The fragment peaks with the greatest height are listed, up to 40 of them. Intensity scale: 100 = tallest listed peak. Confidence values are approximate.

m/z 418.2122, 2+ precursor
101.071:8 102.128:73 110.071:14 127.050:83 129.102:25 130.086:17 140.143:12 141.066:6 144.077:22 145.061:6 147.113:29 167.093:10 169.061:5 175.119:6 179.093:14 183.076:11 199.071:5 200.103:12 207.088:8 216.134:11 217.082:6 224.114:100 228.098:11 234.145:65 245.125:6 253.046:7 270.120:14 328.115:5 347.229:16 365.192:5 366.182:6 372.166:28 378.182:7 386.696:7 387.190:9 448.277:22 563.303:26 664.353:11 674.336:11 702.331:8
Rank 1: (cam)-NTDTLSK
How sure: highly likely, 90%
Competing matches: none
PTMs: carbamidomethylation on the N-terminus
Calculated monoisotopic mass: 834.4083 Da
Precursor error: +1.8 ppm
Explained intensity: 33%
Measured neutral mass: 834.410 Da
Marked peaks: 129.102 y1-18; 130.086 y1-17; 144.077 a1; 147.113 y1; 216.134 y2-18; 234.145 y2; 245.125 a2; 347.229 y3; 448.277 y4; 563.303 y5; 664.353 y6

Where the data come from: Species sampled: Homo sapiens. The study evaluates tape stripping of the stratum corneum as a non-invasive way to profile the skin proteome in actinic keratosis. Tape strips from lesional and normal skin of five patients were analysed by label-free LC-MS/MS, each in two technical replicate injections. Sample conditions: material: skin stratum corneum (tape strip); clinical group: normal skin. Proteins were digested with trypsin. How were the spectra acquired? On Q Exactive, using HCD.